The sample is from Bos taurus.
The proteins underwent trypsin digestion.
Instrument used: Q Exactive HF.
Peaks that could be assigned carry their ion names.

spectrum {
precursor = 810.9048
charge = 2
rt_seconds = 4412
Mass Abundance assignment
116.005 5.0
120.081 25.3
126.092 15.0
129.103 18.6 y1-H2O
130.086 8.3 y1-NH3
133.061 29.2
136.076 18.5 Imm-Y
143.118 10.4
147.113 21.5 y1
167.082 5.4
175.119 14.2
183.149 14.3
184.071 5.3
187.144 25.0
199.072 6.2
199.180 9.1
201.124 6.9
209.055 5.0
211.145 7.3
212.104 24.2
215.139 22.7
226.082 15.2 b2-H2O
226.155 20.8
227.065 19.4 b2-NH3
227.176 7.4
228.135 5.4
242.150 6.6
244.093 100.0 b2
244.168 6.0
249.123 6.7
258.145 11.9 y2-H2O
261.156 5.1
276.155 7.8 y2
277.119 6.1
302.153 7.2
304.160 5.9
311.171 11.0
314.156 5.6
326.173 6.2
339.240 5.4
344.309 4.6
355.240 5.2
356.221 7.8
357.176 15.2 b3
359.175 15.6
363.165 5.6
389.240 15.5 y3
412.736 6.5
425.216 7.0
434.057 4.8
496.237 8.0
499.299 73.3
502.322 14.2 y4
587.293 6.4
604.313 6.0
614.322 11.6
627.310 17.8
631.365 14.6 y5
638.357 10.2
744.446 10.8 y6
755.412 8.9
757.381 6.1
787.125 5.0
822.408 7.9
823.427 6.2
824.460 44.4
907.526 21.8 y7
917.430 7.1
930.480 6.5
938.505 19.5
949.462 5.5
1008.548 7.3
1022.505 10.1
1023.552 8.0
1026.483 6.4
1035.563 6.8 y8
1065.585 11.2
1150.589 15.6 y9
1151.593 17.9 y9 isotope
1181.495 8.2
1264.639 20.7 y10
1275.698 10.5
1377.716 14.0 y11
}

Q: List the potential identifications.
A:
1. DQLNDQYLELLEK: very likely, 90%

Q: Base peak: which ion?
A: The annotation at m/z 244.093 is b2, which stands for the first 2 residues (DQ), charge 1+.

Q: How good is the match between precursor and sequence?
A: The theoretical m/z is 810.9094, which gives an error of -5.7 ppm.

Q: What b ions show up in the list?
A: b2 and b3.

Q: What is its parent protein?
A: Coiled-coil domain-containing protein 93 (CCDC93, A0AAA9RRF6), residues 649 to 661.